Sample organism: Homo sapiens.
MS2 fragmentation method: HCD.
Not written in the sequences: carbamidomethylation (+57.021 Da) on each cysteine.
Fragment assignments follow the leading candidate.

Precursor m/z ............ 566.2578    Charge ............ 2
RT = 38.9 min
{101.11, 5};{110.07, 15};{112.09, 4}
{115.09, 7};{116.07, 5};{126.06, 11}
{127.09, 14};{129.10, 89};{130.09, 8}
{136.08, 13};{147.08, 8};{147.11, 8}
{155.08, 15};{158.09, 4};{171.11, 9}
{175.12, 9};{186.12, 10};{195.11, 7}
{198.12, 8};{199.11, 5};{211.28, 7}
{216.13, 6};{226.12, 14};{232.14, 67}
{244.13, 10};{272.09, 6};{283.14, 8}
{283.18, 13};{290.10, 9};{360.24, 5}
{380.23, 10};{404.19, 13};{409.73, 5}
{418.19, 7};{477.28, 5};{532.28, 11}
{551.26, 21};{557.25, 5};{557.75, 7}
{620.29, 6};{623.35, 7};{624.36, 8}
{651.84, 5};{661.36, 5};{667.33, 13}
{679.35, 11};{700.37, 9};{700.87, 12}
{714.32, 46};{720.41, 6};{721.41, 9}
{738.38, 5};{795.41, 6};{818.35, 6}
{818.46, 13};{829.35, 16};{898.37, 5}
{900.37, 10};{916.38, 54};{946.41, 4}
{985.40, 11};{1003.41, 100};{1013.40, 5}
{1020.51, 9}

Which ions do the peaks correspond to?
175.12	y1
232.14	y2
404.19	y4
551.26	y5
714.32	y6
829.35	y7
916.38	y8
1003.41	y9
216.13	b2
418.19	b4
900.37	b8
158.09	y1-17
898.37	y8-18
985.40	y9-18
198.12	b2-18
199.11	b2-17
101.11	a1
557.25	precursor-18(2+)
557.75	precursor-17(2+)
272.09	internal SSD-18
290.10	internal SSD
112.09	imm(R-17)
136.08	imm(Y)

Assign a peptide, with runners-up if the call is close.
  KSSDYFGN[Deamidated]GR, 0.99